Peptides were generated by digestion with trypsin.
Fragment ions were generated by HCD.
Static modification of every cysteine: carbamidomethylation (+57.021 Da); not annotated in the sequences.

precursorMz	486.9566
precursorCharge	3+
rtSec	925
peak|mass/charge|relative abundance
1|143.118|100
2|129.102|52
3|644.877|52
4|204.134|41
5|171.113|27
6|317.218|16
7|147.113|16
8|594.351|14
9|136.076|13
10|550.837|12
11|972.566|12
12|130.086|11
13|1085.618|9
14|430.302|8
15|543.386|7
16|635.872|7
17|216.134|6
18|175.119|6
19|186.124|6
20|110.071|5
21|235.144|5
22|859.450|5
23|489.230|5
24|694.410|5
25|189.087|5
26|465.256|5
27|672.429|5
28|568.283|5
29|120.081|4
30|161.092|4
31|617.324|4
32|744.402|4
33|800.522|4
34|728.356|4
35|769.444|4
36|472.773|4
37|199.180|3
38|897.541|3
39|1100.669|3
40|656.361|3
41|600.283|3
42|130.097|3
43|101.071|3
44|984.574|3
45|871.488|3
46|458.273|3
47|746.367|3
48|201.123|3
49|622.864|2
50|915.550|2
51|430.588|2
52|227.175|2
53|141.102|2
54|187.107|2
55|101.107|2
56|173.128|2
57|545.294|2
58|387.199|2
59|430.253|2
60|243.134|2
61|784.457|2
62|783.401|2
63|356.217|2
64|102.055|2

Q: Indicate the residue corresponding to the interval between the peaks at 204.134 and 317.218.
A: Observed difference: 113.084. Matching residue: leucine or isoleucine (L/I). Residue mass: 113.084.

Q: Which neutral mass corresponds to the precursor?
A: (m/z − 1.00728) × 3 = 1457.848 Da.

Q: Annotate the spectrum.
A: 147.113 (y1 +K) | 204.134 (y2 +G) | 317.218 (y3 +I) | 430.302 (y4 +L) | 543.386 (y5 +L) | 672.429 (y6 +E) | 800.522 (y7 +K) | 915.550 (y8 +D) | 972.566 (y9 +G) | 1100.669 (y10 +K) | 550.837 (y10²⁺) | 594.351 (y11²⁺ +S) | 644.877 (y12²⁺ +T) | 430.253 (y12³⁺) | 694.410 (y13²⁺ +V) | 171.113 (b2 +AV) | 129.102 (y1-H2O) | 130.086 (y1-NH3) | 186.124 (y2-H2O) | 187.107 (y2-NH3) | 897.541 (y8-H2O) | 635.872 (y12-H2O²⁺) | 235.144 (b5-H2O²⁺) | 143.118 (a2) | 161.092 (int. TS-CO) | 173.128 (int. VT-CO) | 189.087 (int. TS) | 199.180 (int. LL-CO) | 201.123 (int. VT) | 216.134 (int. SK) | 227.175 (int. LL) | 243.134 (int. EL) | 356.217 (int. ELL) | 101.107 (immonium K) | 102.055 (immonium E) | 430.588 (y12³⁺ M+1)

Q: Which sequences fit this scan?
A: AVTSKGDKELLIGK
Estimated probability: 99%
Other possibilities: none in contention